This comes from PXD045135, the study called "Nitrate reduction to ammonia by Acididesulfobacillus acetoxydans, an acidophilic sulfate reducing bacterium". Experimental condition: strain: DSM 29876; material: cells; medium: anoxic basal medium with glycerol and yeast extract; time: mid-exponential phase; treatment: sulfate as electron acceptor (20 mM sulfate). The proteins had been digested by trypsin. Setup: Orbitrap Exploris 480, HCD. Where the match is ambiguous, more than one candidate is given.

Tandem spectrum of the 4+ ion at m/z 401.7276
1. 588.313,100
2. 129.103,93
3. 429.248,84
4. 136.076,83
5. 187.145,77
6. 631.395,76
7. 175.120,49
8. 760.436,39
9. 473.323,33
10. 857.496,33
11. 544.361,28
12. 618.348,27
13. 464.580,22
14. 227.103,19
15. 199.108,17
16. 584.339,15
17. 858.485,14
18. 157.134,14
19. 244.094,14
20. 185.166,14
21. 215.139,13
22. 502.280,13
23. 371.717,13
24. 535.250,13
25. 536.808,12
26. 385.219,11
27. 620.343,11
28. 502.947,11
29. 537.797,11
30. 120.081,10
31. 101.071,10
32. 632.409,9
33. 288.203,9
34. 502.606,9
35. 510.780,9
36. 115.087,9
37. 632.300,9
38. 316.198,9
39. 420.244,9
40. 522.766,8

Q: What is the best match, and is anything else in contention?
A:
1. VLKENYPESAGKIR: 0.99

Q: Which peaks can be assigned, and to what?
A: 175.12 [y1], 288.20 [y2], 473.32 [y4], 544.36 [y5], 631.40 [y6], 316.20 [y6^2], 760.44 [y7], 857.50 [y8], 429.25 [y8^2], 510.78 [y9^2], 464.58 [y12^3], 502.28 [y13^3], 584.34 [b5], 371.72 [y7-H2O^2], 420.24 [y8-H2O^2], 185.17 [a2], 199.11 [int(PE-CO)], 227.10 [int(PE)], 244.09 [int(EN)], 535.25 [int(KENY)], 136.08 [imm(Y)]

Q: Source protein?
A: Protein-tyrosine-phosphatase (DEACI_0369, A0A8S0WE07), residues 88 to 101.

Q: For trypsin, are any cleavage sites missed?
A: No cut occurred after K3 and K12, so the count is 2.

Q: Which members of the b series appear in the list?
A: b5.